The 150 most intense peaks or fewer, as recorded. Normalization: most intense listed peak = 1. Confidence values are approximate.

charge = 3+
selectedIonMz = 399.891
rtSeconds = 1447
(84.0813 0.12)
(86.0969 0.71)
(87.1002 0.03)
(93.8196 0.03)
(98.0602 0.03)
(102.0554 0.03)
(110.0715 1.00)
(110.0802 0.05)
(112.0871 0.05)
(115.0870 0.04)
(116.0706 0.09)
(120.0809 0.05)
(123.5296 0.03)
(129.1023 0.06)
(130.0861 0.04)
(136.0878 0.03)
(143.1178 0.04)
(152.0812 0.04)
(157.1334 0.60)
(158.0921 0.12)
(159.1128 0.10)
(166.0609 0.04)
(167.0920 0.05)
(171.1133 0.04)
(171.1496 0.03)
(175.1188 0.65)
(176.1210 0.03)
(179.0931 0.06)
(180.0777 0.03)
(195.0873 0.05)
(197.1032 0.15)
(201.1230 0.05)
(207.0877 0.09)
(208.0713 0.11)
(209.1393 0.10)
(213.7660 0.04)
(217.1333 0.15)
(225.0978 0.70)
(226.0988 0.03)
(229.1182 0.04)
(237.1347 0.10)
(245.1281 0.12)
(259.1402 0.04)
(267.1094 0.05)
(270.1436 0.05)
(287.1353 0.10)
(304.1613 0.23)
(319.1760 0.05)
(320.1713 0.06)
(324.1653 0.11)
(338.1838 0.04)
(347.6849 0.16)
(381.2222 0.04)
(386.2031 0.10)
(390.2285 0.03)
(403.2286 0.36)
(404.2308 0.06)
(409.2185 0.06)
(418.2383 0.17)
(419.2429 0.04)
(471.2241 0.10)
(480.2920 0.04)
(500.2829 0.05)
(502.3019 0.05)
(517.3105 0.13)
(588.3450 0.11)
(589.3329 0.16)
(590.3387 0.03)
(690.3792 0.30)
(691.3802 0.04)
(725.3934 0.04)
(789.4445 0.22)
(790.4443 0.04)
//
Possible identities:
#1 ALSHVTSVVER, probability 0.99
PTMs: none
Chemical formula: C51H88N16O17
Matched intensity: 72%
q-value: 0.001
Residues whose order the peaks leave open: A1-H4
Peaks accounted for: 86.0969 immonium L/I; 87.1002 immonium L/I iso1; 102.0554 immonium E; 110.0715 immonium H; 112.0871 immonium R-NH3; 157.1334 a2; 158.0921 y1-NH3; 175.1188 y1; 176.1210 y1 iso1; 197.1032 internal SH-CO; 201.1230 internal LS; 207.0877 internal SH-H2O; 209.1393 internal HV-CO; 225.0978 internal SH; 226.0988 internal SH iso1; 229.1182 internal VE; 237.1347 internal HV; 287.1353 y2-NH3; 304.1613 y2; 320.1713 internal LSH-H2O; 324.1653 internal SHV; 338.1838 internal LSH; 381.2222 a4; 386.2031 y3-NH3; 403.2286 y3; 404.2308 y3 iso1; 409.2185 b4; 502.3019 y4; 589.3329 y5; 590.3387 y5 iso1; 690.3792 y6; 691.3802 y6 iso1; 789.4445 y7; 790.4443 y7 iso1

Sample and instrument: The sample was obtained from Hyphomicrobium sp. MC8b. Conditions of this sample: strain: MC8b; material: cells; medium: mineral minimal medium; time: exponential phase; genome: PRJEB40967. Proteolytic enzyme: trypsin. Source instrument: Q Exactive HF.